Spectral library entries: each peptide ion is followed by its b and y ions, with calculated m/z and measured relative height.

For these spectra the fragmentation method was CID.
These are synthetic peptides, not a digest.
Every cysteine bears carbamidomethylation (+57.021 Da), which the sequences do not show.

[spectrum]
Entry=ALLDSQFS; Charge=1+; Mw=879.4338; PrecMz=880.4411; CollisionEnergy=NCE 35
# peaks
(775.398,100) = b7
(628.330,43) = b6
(696.320,13) = y6
(413.239,7) = b4
(583.236,6) = y5
(500.271,5) = b5
(381.177,4) = y3
(468.209,4) = y4
(298.213,2) = b3

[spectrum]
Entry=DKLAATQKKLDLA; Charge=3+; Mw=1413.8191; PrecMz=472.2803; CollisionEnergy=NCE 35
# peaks
(586.356,100) = y11^2+
(428.250,71) = b4
(529.814,60) = y10^2+
(606.851,29) = b11^2+
(663.393,22) = b12^2+
(431.250,16) = y4
(244.129,10) = b2
(357.213,8) = b3
(494.295,8) = y9^2+
(687.440,7) = y6
(203.139,6) = y2
(499.287,6) = b5
(559.345,6) = y5
(549.338,5) = b10^2+
(458.777,4) = y8^2+
(600.335,4) = b6
(492.795,2) = b9^2+
(650.403,2) = y12^2+
(300.671,1) = b6^2+
(408.253,1) = y7^2+
(728.394,1) = b7
(856.489,1) = b8
(987.583,1) = y9

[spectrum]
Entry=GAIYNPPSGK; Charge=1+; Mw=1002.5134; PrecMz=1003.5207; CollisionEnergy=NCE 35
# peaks
(485.272,100) = y5
(599.315,28) = y6
(762.378,15) = y7
(388.219,7) = y4
(857.415,6) = b9
(875.462,6) = y8
(616.309,4) = b6
(800.394,3) = b8
(291.166,1) = y3
(519.256,1) = b5

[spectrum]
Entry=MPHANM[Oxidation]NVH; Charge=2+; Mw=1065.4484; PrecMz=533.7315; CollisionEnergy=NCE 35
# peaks
(419.685,100) = y7^2+
(516.224,15) = y4
(456.197,6) = b8^2+
(911.386,5) = b8
(630.266,3) = y5
(701.304,3) = y6
(156.077,2) = y1
(366.159,2) = b3
(468.211,2) = y8^2+
(406.663,1) = b7^2+

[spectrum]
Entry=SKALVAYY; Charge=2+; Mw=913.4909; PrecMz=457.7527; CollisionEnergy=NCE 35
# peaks
(733.424,100) = b7
(182.081,62) = y1
(345.145,56) = y2
(499.324,56) = b5
(570.361,47) = b6
(416.182,36) = y3
(400.255,27) = b4
(515.250,27) = y4
(367.216,18) = b7^2+
(699.371,14) = y6
(216.134,8) = b2
(414.237,3) = y7^2+
(287.171,2) = b3
(628.334,2) = y5

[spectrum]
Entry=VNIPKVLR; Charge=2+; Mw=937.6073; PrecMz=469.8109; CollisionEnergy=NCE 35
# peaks
(612.419,100) = y5
(214.119,43) = b2
(363.255,15) = y6^2+
(420.277,9) = y7^2+
(725.503,9) = y6
(306.713,8) = y5^2+
(327.203,7) = b3
(387.271,3) = y3
(515.366,3) = y4
(175.119,2) = y1
(288.203,2) = y2
(764.503,1) = b7
(839.546,1) = y7

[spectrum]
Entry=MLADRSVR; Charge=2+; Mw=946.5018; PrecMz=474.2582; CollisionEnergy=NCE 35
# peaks
(259.164,100) = y4^2+
(773.397,34) = b7
(175.119,25) = y1
(361.219,13) = y3
(245.132,11) = b2
(517.320,9) = y4
(352.196,8) = y6^2+
(408.738,8) = y7^2+
(316.169,7) = b3
(431.196,6) = b4
(587.297,6) = b5
(674.329,6) = b6
(274.187,4) = y2
(703.385,4) = y6
(632.347,2) = y5
(816.469,1) = y7

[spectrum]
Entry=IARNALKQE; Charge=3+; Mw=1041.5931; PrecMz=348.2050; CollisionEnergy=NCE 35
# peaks
(465.262,100) = y8^2+
(429.743,24) = y7^2+
(404.214,15) = y3
(448.277,10) = b8^2+
(526.310,7) = b5
(517.298,6) = y4
(263.658,4) = b5^2+
(148.060,3) = y1
(320.200,3) = b6^2+
(185.128,2) = b2
(259.153,2) = y4^2+
(384.248,2) = b7^2+
(455.272,2) = b4
(276.119,1) = y2
(294.671,1) = y5^2+